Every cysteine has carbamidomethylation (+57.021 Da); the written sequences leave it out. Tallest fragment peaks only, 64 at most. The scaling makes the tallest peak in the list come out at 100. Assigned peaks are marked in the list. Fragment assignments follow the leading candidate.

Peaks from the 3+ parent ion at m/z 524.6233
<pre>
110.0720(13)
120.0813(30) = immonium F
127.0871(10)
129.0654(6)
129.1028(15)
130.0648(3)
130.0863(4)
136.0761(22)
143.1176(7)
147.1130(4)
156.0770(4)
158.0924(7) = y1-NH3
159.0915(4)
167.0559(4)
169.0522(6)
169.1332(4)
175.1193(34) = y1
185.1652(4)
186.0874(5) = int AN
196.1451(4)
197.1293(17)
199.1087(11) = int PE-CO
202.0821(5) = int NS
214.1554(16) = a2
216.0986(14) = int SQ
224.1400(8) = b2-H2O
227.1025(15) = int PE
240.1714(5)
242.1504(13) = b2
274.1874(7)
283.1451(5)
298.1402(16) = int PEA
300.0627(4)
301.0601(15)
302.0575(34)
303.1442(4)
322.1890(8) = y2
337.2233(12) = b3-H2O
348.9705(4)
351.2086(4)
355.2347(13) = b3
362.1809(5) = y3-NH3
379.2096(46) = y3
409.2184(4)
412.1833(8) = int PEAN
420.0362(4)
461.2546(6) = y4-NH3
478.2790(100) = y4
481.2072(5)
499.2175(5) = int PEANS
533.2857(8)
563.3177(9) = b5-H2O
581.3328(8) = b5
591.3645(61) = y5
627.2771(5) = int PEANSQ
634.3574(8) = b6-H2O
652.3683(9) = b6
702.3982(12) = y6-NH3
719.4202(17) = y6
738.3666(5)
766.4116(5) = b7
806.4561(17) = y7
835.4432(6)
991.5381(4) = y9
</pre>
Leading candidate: QILPEANSQIVGFR (99%)
Calculated mass: 1570.8467 Da
Matched intensity: 68%
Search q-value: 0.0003

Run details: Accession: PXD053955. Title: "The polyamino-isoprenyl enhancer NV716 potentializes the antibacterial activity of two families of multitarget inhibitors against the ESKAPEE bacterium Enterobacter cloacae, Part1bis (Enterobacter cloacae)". In terms of species, the sample is from Enterobacter cloacae. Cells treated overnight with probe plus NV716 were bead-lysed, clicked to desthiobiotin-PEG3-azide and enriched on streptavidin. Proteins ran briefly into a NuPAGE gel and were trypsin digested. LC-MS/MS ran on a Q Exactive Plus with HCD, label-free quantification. Conditions of this sample: strain: ATCC 23355; material: cell lysate; extract: streptavidin enrichment of click-labelled proteins. Peptides were generated by digestion with trypsin. Data acquired on Q Exactive Plus. The software merged each recognised isotope cluster into one peak at charge 1.